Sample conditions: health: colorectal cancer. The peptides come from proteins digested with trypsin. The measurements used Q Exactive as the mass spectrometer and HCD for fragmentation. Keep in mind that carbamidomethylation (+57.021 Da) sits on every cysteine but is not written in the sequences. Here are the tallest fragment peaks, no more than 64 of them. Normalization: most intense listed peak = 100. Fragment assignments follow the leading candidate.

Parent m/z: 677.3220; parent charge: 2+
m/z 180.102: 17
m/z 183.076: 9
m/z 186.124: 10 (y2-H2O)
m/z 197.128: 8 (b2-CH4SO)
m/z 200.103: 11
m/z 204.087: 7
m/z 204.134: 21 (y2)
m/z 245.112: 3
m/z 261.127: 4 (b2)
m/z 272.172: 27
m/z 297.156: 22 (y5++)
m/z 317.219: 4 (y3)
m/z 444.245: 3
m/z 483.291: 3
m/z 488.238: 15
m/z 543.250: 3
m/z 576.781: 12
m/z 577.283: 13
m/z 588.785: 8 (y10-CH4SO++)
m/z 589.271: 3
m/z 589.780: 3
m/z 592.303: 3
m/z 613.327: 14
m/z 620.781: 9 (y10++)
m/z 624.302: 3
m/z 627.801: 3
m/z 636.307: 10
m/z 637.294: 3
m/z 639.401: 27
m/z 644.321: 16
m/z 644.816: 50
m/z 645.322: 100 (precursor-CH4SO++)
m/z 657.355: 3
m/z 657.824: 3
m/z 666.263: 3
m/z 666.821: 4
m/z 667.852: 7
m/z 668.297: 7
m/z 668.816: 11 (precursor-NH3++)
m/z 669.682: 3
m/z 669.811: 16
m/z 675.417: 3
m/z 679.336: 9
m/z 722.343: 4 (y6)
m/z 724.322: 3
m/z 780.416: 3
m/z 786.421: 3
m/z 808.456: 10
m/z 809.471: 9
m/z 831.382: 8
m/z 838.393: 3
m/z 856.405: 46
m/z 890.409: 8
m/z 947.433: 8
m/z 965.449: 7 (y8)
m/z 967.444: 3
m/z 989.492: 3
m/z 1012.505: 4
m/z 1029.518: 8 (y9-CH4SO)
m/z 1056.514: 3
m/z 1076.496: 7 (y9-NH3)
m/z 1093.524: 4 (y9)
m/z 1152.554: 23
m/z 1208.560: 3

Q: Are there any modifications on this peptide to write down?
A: Yes, as follows: oxidation on M2 and oxidation on M8.

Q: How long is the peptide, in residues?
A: 11 residues long.

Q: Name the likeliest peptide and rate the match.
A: LM(ox)QDKEEM(ox)IGK
Match probability: 0.99